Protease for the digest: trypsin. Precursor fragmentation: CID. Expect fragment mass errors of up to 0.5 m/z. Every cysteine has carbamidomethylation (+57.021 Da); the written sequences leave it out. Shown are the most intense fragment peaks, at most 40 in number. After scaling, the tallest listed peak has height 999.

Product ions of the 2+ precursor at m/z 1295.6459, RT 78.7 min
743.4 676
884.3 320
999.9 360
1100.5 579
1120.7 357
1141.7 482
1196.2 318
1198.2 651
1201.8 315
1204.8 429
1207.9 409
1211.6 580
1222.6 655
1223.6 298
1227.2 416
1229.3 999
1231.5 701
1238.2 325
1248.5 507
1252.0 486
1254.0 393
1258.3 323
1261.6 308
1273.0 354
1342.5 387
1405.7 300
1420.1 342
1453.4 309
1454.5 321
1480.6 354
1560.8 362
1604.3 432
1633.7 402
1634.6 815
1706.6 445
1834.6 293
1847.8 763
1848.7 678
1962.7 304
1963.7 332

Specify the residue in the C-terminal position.
Lysine [K].

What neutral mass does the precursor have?
Evaluating 2 × (m/z − 1.00728) gives 2589.277 Da.

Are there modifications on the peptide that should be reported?
No.

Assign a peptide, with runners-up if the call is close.
AKELWDTLYQLETDKFEFGEK (very strong)

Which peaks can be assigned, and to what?
  884.3 y7
  1100.5 y9 +TD
  1229.3 y10 +E
  1342.5 y11 +L
  1633.7 y13 +YQ
  1847.8 y15 +TL
  1962.7 y16 +D
  1196.2 y19²⁺ +ELW
  743.4 b6
  1248.5 b10
  1706.6 b14
  1834.6 b15 +K
  1848.7 y15 M+1
  1963.7 y16 M+1

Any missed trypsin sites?
Yes: after K2 and K15 (2 in all).

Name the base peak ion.
The peak at m/z 1229.3 is y10: the last 10 residues (ETDKFEFGEK), charge 1+.